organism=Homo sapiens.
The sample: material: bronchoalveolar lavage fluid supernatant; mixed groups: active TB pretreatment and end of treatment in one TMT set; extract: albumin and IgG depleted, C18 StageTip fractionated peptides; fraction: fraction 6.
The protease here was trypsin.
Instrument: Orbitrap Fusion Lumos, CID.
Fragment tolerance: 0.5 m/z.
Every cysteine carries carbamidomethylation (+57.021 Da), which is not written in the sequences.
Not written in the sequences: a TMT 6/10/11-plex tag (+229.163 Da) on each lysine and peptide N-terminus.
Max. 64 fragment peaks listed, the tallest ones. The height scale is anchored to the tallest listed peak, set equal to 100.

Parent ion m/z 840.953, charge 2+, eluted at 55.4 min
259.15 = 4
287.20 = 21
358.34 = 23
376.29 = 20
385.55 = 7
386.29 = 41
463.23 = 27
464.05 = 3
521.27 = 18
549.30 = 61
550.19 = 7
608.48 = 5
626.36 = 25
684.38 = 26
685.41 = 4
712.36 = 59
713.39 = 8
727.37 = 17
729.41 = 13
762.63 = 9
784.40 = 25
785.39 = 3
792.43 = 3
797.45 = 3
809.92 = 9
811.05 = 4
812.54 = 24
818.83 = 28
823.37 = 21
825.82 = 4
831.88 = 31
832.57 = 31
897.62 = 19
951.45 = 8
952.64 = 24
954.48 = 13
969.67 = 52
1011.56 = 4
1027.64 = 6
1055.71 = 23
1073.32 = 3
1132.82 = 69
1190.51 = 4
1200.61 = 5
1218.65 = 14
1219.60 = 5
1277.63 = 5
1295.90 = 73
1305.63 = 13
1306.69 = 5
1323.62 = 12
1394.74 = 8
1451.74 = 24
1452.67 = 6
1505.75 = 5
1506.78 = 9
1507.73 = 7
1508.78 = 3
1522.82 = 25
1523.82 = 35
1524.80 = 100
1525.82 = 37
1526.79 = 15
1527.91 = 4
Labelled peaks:
- 376.29: y1
- 463.23: y2
- 626.36: y3
- 727.37: y4
- 784.40: y5
- 969.67: y7
- 1132.82: y8
- 1295.90: y9
- 1394.74: y10
- 287.20: b1
- 386.29: b2
- 549.30: b3
- 712.36: b4
- 897.62: b6
- 954.48: b7
- 1218.65: b9
- 1305.63: b10
- 608.48: y3-H2O
- 951.45: y7-H2O
- 1200.61: b9-H2O
- 259.15: a1
- 521.27: a3
- 684.38: a4
- 1027.64: a8
- 358.34: a2 or y1-H2O
- 823.37: b5-NH3 or y6-H2O
- 831.88: precursor-H2O(2+)
- 464.05: y2 13C
- 550.19: b3 13C
- 713.39: b4 13C
- 785.39: y5 13C
- 1219.60: b9 13C
- 1306.69: b10 13C
Peptide candidates:
* GVYYQGGTYSK, 99%
Chemical formula: C72[13C]8H119N15[15N]2O22 | Monoisotopic mass: 1679.8925 Da | Backbone bonds with an ion: 9 of 10 | Protein match: Fibrinogen gamma chain (FGG, P02679) | Location: 372-382 | Organism: Homo sapiens | Neutral mass: 1679.891 Da | Residues the ladder does not order: Q5-G6